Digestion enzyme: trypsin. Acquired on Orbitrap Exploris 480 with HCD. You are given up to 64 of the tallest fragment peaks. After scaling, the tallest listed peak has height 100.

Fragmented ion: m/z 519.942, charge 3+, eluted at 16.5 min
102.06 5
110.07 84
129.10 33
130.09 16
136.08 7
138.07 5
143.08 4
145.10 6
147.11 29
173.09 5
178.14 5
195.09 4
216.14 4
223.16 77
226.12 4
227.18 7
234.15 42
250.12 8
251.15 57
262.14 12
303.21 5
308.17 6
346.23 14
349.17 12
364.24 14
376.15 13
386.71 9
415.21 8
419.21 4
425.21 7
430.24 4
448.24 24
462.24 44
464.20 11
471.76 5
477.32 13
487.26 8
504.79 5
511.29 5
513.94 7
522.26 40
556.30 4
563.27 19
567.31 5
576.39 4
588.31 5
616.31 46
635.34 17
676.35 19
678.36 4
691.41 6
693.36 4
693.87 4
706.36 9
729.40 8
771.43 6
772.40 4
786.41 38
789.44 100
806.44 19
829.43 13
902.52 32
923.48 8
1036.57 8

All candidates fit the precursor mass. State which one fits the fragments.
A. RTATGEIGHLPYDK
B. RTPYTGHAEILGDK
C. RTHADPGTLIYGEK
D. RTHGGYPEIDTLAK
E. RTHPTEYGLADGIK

Answer: A
Matched fragment ions of the b and y series: 19 for A, 4 for B, 2 for C, 3 for D and 2 for E.

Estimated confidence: 99%
Fragment matches:
147.11	y1 +K
262.14	y2 +D
425.21	y3 +Y
522.26	y4 +P
635.34	y5 +L
772.40	y6 +H
386.71	y6²⁺
829.43	y7 +G
415.21	y7²⁺
471.76	y8²⁺ +I
430.24	b4
487.26	b5 +G
616.31	b6 +E
729.40	b7 +I
786.41	b8 +G
923.48	b9 +H
462.24	b9²⁺
567.31	b11²⁺ +LP
706.36	b13²⁺ +YD
129.10	y1-H2O
130.09	y1-NH3
588.31	a6
513.94	precursor-H2O³⁺
145.10	internal TA-CO
173.09	internal TA
195.09	internal GH
308.17	internal IGH
376.15	internal PYD
102.06	immonium E
110.07	immonium H
136.08	immonium Y
Apparently also in the isolation window: HILIVDDSK, 2+, precursor 520.30. Ions: y2 234.15, b2 251.15, y3 349.17, b3 364.24, y4 464.20, b4 477.32, y5 563.27, b5 576.39, y6 676.35, b6 691.41, y7 789.44, b7 806.44, y8 902.52